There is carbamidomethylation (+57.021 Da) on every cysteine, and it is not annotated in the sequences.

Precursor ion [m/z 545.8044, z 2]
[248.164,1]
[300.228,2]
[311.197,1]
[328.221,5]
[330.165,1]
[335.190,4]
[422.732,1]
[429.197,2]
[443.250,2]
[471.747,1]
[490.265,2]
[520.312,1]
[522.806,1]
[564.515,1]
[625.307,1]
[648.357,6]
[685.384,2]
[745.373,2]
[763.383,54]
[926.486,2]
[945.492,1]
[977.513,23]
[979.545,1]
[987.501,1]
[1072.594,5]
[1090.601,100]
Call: LK[+86.0368]DELASTK [very likely]
Precursor error: +2.3 ppm; Intensity explained: 92%; Protein match: B-cell receptor-associated protein 31 (Bcap31, Q61335); Residues: 190-198; Protein's organism: Mus musculus; Neutral mass: 1089.594 Da; Residues the ladder does not order: E4-L5, T8-K9
Labelled peaks:
y2 248.16
y3 335.19
y6 648.36
y7 763.38
y8 977.51
b2 328.22
b3 443.25
b5 685.38
y7-H2O 745.37
b2-NH3 311.20
b8-H2O 926.49
a2 300.23
precursor 1090.60
K[+86.0368]D internal 330.17
DELA internal 429.20

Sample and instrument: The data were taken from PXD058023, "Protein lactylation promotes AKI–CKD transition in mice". The sample was taken from Mus musculus. Recorded for this sample: material: kidney. Proteins were subjected to digestion with trypsin. MS instrument: timsTOF Pro. Fragment m/z values are singly charged equivalents where a charge could be assigned, and as recorded otherwise.